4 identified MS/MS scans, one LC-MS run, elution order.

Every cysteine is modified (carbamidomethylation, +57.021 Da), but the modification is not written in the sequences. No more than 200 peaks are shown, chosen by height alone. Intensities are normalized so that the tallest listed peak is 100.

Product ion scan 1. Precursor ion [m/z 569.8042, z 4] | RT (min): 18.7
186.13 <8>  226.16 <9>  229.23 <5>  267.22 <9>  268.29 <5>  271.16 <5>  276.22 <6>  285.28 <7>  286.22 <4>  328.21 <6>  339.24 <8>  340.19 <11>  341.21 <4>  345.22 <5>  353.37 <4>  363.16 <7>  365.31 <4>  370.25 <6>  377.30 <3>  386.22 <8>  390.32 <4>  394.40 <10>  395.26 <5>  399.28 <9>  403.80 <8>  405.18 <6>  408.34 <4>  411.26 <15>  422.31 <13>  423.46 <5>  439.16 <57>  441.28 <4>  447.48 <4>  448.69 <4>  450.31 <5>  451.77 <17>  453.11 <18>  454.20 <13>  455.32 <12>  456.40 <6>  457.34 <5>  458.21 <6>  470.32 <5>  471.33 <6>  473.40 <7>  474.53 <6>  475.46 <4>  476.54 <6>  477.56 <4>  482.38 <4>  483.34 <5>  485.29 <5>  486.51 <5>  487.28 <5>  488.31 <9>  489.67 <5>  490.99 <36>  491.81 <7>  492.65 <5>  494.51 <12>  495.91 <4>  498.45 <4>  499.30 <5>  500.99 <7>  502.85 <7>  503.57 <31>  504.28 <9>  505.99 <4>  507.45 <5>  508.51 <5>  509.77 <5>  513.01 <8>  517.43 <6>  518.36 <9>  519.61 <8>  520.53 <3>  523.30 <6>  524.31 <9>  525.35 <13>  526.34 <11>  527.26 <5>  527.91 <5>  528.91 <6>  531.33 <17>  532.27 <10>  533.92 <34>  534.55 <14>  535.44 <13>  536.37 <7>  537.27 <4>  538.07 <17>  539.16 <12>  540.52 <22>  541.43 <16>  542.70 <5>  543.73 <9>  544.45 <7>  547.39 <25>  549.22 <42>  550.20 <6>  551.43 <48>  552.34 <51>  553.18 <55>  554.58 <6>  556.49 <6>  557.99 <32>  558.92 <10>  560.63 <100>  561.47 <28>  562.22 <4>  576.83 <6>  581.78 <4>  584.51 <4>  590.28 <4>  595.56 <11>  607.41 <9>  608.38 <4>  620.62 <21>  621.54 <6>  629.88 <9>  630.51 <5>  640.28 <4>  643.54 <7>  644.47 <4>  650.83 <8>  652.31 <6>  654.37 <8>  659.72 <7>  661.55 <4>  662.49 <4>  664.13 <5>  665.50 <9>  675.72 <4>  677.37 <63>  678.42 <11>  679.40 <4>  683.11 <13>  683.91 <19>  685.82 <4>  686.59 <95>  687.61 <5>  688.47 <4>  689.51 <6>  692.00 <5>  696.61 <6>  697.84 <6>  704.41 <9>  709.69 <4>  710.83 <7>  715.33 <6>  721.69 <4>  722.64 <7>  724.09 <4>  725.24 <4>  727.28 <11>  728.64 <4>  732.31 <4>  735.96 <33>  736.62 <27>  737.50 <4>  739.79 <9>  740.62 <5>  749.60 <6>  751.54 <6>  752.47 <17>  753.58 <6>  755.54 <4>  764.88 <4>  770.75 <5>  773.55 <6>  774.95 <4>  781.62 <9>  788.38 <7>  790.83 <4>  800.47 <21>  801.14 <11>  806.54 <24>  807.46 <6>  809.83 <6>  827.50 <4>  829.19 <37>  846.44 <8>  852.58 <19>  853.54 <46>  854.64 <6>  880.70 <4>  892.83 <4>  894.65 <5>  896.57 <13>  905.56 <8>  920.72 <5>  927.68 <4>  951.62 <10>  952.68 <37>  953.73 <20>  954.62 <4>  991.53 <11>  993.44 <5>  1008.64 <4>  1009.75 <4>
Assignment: ASKVVVTKENTTIVEGAGETDK
Confidence: 99%
Molecular formula: C96H166N26O37
Fragment assignments: b4 386.22; y5-18 or y15^3 531.33; y5 549.22; y5 M+1 550.20; b16^3 553.18; y11^2 560.63; b6 584.51; b12^2 629.88; y7 677.37; y7 M+1 678.42; b13^2 686.59; b14^2 or y21^3 735.96; b15^2 800.47; y8 806.54; y8 M+1 807.46; b16^2 829.19; y17^2 896.57; y9 905.56

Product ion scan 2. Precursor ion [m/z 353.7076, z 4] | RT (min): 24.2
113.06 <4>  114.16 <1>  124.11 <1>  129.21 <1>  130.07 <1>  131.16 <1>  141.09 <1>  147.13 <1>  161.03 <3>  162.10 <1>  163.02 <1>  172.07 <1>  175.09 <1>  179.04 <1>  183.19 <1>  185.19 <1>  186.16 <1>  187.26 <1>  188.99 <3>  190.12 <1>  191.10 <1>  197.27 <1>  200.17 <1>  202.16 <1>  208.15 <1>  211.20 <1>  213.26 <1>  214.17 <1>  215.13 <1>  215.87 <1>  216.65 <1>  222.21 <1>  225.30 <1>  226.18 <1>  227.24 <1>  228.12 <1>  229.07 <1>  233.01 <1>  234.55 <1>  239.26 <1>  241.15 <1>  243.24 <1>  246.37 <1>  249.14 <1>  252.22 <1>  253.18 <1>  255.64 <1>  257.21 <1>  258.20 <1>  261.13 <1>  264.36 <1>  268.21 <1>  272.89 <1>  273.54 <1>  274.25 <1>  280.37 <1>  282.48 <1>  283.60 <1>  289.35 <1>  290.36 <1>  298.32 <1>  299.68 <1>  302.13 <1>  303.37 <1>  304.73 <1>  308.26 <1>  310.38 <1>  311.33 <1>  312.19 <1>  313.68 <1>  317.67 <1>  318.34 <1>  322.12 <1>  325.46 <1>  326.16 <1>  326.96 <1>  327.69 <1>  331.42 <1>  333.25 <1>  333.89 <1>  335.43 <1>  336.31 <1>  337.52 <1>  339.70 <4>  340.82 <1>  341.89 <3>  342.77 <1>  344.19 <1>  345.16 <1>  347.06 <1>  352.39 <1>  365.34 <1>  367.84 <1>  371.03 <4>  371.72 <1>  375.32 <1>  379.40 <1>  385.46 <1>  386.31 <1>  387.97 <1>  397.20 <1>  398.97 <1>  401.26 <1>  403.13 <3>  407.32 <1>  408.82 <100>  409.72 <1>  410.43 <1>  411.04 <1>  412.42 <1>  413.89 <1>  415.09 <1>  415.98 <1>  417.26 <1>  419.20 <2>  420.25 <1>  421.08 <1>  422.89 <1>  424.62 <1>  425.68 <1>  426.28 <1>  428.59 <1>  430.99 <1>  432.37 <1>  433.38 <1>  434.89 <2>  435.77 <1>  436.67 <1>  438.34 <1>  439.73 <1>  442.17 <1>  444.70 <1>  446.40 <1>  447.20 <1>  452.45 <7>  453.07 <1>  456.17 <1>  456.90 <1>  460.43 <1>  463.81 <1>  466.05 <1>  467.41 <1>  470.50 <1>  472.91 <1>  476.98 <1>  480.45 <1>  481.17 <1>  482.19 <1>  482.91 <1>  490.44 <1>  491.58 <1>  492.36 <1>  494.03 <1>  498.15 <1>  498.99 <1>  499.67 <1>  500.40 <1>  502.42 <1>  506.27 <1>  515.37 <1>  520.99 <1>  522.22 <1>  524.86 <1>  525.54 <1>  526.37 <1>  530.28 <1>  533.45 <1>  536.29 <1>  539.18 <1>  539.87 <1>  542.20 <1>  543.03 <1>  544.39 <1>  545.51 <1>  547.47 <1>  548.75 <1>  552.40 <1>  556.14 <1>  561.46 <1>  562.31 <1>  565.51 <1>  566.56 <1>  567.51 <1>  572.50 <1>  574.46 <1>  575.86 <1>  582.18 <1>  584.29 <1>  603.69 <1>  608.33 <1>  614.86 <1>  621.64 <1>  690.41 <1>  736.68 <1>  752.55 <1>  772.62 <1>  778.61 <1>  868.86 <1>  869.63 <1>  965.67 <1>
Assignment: GMINKVSHLVSVK
Confidence: 98%
Molecular formula: C62H110N18O17S
Fragment assignments: a2 161.03; b2 188.99; y6^2 341.89; y10^3 371.03; y11^3 408.82; y12^3 452.45

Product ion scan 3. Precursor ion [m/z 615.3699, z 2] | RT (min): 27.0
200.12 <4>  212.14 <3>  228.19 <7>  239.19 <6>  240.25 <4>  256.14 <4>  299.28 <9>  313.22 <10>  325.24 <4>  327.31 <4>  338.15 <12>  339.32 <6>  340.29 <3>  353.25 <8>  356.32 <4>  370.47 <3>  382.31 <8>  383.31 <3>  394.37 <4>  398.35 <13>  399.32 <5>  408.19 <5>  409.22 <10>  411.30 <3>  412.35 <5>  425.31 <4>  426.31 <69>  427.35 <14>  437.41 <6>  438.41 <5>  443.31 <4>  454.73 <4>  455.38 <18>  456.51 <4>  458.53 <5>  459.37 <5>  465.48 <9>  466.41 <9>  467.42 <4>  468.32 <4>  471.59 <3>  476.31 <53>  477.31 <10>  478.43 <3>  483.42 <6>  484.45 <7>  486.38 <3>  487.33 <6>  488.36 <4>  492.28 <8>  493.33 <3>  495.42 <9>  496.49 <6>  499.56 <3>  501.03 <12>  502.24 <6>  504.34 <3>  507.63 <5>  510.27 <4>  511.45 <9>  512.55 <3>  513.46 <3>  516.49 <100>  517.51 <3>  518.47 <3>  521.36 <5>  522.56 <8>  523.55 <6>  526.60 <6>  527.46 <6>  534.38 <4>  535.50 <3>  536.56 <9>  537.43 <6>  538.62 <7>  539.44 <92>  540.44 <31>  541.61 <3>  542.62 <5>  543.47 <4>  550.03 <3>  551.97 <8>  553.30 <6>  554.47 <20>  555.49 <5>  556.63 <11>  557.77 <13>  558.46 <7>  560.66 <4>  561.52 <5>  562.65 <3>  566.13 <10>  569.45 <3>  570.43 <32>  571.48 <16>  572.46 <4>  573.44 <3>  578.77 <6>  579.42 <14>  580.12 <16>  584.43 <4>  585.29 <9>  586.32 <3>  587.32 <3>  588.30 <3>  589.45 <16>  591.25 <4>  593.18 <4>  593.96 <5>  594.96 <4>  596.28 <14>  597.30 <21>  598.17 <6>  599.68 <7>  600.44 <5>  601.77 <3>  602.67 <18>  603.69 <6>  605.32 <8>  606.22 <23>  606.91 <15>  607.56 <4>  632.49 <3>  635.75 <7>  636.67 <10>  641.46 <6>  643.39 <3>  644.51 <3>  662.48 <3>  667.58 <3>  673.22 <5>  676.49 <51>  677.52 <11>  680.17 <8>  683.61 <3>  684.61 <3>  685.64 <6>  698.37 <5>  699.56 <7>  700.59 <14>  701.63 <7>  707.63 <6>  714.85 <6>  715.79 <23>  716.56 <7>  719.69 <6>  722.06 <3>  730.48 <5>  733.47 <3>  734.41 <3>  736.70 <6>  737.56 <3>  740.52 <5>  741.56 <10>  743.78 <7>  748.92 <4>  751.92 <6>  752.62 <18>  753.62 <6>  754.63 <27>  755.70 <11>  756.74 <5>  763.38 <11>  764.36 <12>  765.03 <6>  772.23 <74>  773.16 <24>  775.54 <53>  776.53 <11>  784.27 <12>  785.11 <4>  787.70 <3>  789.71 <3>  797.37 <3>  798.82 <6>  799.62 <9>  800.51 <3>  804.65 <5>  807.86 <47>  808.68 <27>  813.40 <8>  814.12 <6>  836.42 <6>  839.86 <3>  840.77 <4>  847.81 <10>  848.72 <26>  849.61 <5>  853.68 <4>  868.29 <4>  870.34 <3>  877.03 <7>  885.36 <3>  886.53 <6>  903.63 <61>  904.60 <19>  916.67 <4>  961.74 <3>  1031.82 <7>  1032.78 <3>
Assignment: VVKQVSIPGFR
Confidence: 99%
Molecular formula: C57H96N16O14
Fragment assignments: a3 299.28; b3 327.31; b8^2 426.31; b4-18 437.41; b4 455.38; b4 M+1 456.51; y4 476.31; y4 M+1 477.31; y9^2 516.49; b5 554.47; b5 M+1 555.49; y10^2 566.13; y5 589.45; b6 641.46; y6 676.49; y6 M+1 677.52; b7 754.63; b7 M+1 755.70; y7 775.54; y7 M+1 776.53; y8 903.63; y8 M+1 904.60

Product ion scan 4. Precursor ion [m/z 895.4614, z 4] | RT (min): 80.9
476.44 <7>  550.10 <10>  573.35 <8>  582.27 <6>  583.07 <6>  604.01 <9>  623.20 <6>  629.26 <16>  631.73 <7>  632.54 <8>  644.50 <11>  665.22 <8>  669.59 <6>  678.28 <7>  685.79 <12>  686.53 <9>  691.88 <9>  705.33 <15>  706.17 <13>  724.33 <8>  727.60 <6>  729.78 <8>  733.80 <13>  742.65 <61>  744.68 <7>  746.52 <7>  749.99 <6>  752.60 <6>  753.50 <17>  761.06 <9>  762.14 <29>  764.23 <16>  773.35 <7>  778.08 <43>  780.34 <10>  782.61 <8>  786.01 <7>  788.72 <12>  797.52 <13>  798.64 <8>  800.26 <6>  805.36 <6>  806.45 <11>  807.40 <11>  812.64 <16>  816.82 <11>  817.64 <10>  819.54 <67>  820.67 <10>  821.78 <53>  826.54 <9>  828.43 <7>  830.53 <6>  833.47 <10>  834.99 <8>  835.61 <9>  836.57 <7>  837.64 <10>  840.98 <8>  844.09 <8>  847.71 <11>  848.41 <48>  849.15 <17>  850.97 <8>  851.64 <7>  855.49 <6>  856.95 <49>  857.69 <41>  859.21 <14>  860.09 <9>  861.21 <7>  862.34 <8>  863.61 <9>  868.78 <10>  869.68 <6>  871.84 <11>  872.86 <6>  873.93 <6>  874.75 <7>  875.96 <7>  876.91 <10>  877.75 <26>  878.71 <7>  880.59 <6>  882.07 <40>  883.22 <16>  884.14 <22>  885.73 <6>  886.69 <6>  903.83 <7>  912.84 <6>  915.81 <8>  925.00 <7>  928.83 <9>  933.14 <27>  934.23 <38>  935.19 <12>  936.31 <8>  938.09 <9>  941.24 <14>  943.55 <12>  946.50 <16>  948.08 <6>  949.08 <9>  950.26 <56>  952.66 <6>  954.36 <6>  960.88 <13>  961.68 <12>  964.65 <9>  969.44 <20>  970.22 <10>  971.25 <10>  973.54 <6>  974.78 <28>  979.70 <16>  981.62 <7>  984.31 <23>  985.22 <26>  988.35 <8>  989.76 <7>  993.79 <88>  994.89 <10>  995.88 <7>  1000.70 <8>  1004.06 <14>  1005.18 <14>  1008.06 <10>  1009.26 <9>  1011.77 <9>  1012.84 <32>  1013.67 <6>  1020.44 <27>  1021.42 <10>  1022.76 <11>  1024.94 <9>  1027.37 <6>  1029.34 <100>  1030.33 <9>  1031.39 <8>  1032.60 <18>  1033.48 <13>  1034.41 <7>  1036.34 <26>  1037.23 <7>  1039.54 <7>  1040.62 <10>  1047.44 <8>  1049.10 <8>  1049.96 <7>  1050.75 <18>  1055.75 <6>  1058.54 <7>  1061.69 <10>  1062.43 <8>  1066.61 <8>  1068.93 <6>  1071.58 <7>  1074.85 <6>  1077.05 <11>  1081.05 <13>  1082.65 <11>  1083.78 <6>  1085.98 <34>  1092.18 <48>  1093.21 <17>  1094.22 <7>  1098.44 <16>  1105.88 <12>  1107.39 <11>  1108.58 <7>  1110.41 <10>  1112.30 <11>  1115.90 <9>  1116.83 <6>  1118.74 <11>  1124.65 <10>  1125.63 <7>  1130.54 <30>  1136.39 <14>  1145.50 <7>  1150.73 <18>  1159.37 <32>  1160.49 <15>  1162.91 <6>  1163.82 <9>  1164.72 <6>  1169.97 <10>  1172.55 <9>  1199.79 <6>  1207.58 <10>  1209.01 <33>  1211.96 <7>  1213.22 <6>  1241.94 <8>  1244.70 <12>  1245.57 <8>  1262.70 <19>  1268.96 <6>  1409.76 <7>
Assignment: YATAEEVANTIVFLASDAASAINGTAQRVEGGIIR
Confidence: 99%
Molecular formula: C155H252N44O53
Fragment assignments: y6 644.50; b6 665.22; y14^2 742.65; b7 764.23; y15^2 778.08; y16^2 821.78; y17^2 856.95; b18^2 934.23; y19^2 950.26; b19^2 969.44; y20^2 993.79; b20^2 1012.84; y21^2 1029.34; y22^2 1085.98; y23^2 1159.37; y24^2 1209.01; b12 1262.70

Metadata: Species: Bacillus subtilis subsp. subtilis str. 168. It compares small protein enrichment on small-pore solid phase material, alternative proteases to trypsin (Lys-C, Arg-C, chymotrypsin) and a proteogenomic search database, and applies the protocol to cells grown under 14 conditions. Conditions of this sample: strain: 168 trp+; material: cells (intracellular proteins); extract: Arg-C digest; method: LTQ Orbitrap Elite, CID. enzyme=trypsin. The experiment used CID for fragmentation. Fragments were measured at unit resolution, so match them within 0.5 m/z.